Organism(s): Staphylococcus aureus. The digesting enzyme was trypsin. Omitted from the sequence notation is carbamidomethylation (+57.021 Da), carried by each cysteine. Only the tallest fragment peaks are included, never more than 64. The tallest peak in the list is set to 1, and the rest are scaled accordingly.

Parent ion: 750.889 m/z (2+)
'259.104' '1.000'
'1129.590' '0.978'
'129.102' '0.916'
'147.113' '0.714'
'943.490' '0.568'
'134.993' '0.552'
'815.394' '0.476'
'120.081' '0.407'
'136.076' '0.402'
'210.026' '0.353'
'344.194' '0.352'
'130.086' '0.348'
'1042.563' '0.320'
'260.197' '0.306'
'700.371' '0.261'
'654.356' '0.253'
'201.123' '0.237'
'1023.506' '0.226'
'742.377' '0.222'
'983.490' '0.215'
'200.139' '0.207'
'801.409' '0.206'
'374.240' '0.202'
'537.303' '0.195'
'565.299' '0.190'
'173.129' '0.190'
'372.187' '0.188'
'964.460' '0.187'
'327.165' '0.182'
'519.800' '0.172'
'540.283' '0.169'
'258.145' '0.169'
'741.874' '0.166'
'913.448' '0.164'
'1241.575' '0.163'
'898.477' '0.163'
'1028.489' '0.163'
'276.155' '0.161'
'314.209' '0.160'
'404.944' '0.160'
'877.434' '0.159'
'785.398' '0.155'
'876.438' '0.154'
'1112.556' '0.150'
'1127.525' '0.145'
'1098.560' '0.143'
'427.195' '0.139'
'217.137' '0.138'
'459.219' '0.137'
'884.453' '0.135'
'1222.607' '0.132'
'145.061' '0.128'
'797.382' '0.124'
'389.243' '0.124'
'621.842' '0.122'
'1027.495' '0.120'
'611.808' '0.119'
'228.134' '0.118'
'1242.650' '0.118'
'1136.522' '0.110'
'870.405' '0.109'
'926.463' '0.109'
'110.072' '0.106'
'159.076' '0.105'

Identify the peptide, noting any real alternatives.
SGNISVKDYYNLK 99%

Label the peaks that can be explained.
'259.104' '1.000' b3
'1129.590' '0.978' y9
'129.102' '0.916' y1-H2O
'147.113' '0.714' y1
'943.490' '0.568' y7
'134.993' '0.552' unknown
'815.394' '0.476' y6
'120.081' '0.407' unknown
'136.076' '0.402' Y immonium
'210.026' '0.353' unknown
'344.194' '0.352' a4
'130.086' '0.348' y1-NH3
'1042.563' '0.320' y8
'260.197' '0.306' y2
'700.371' '0.261' y5
'654.356' '0.253' unknown
'201.123' '0.237' internal IS
'1023.506' '0.226' unknown
'742.377' '0.222' precursor-NH3++
'983.490' '0.215' unknown
'200.139' '0.207' internal NI-CO
'801.409' '0.206' b8
'374.240' '0.202' y3
'537.303' '0.195' y4
'565.299' '0.190' y9++
'173.129' '0.190' internal IS-CO
'372.187' '0.188' b4
'964.460' '0.187' b9
'327.165' '0.182' unknown
'519.800' '0.172' unknown
'540.283' '0.169' b6-H2O
'258.145' '0.169' unknown
'741.874' '0.166' precursor-H2O++
'913.448' '0.164' unknown
'1241.575' '0.163' b11
'898.477' '0.163' unknown
'1028.489' '0.163' unknown
'276.155' '0.161' unknown
'314.209' '0.160' unknown
'404.944' '0.160' unknown
'877.434' '0.159' unknown
'785.398' '0.155' unknown
'876.438' '0.154' unknown
'1112.556' '0.150' y9-NH3
'1127.525' '0.145' b10
'1098.560' '0.143' unknown
'427.195' '0.139' unknown
'217.137' '0.138' unknown
'459.219' '0.137' b5
'884.453' '0.135' unknown
'1222.607' '0.132' unknown
'145.061' '0.128' b2
'797.382' '0.124' y6-H2O
'389.243' '0.124' unknown
'621.842' '0.122' y10++
'1027.495' '0.120' unknown
'611.808' '0.119' unknown
'228.134' '0.118' internal NI
'1242.650' '0.118' unknown
'1136.522' '0.110' unknown
'870.405' '0.109' unknown
'926.463' '0.109' y7-NH3
'110.072' '0.106' unknown
'159.076' '0.105' unknown